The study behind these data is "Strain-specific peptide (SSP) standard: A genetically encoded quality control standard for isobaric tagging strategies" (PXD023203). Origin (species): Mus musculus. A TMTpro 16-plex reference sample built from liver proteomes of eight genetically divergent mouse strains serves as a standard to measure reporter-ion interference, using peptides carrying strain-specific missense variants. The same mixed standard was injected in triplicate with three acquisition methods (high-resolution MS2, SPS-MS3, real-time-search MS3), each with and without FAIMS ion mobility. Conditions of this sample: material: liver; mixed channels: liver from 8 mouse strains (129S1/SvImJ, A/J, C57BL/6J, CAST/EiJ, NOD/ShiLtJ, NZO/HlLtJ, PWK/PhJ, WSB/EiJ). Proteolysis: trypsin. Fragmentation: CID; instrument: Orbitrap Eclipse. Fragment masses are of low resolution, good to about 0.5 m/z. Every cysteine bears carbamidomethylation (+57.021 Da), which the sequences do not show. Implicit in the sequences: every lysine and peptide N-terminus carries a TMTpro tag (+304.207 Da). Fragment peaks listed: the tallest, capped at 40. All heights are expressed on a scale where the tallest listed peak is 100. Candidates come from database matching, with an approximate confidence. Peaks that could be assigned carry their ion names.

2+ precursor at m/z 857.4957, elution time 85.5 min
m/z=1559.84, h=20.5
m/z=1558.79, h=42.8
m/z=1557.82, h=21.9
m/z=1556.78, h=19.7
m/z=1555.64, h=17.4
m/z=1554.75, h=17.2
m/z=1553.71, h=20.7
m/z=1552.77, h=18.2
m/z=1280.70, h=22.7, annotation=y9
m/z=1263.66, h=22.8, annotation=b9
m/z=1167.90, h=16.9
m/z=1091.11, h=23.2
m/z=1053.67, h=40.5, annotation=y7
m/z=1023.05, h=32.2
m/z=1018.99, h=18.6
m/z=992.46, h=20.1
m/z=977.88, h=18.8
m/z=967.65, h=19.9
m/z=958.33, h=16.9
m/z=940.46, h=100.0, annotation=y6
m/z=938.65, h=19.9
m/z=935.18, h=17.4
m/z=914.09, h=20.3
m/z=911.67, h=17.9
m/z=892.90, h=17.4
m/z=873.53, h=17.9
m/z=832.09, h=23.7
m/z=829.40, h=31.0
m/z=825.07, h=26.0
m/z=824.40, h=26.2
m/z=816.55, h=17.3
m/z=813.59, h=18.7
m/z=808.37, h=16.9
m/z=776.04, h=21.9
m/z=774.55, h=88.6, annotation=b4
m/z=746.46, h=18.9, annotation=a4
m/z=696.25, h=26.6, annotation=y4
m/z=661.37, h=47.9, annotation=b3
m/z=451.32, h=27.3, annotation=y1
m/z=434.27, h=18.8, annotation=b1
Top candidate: ELNLPFGGMK, firm, 99%
Monoisotopic mass: 1712.9781 Da
Error: -0.7 ppm
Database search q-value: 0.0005